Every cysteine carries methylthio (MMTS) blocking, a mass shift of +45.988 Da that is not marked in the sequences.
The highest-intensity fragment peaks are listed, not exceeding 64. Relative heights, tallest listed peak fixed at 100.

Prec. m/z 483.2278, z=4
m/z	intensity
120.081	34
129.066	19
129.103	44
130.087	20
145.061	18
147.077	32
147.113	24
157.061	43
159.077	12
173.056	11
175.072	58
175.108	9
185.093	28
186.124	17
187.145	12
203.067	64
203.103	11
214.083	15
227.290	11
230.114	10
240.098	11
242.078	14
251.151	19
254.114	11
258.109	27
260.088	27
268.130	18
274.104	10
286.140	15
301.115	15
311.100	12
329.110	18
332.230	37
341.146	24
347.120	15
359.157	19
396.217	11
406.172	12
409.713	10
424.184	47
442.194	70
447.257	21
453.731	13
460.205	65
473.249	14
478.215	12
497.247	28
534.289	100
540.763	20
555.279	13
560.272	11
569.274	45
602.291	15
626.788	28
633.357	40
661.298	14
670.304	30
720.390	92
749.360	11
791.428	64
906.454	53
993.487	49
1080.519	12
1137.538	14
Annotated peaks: y1 +K 147.113, y3 +GK 332.230, y4 +D 447.257, y5 +S 534.289, y6 +V 633.357, y7 +S 720.390, y8 +A 791.428, y8^2 396.217, y9 +D 906.454, y9^2 453.731, y10 +S 993.487, y10^2 497.247, y11 +S 1080.519, y11^2 540.763, y12 +G 1137.538, y12^2 569.274, y13^2 +D 626.788, y14^2 +S 670.304, b2 +SS 175.072, b5 +TTT 478.215, y1-H2O 129.103, y1-NH3 130.087, y12-H2O^2 560.272, y14-H2O^2 661.298, b2-H2O 157.061, b3-H2O 258.109, b4-H2O 359.157, b5-H2O 460.205, a2 147.077, int GS 145.061, int AS 159.077, int DG 173.056, int TT-CO 175.108, int TT-H2O 185.093, int GK 186.124, int SD 203.067, int TT 203.103, int SDG-H2O 242.078, int SDG 260.088, int SDA 274.104, int SDGS 347.120
Putative peptide: SSTTTISDGSSDASVSDGKK (confidence 99%)
Elemental formula: C75H128N22O37
Monoisotopic mass: 1928.8811 Da
Error: +0.5 ppm
Matched intensity: 74%
Bonds covered: 15 of 19
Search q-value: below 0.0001
Neutral mass: 1928.882 Da

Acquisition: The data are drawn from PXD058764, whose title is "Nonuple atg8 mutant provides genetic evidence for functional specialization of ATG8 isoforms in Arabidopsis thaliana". Organism(s): Arabidopsis thaliana. Experimental condition: strain: Col-0; material: seedlings, 7-day-old; extract: streptavidin pull-down of biotinylated proteins, on-bead trypsin digest. The enzyme used for digestion was trypsin. Fragmentation was carried out by HCD, with Orbitrap Exploris 480 as the instrument.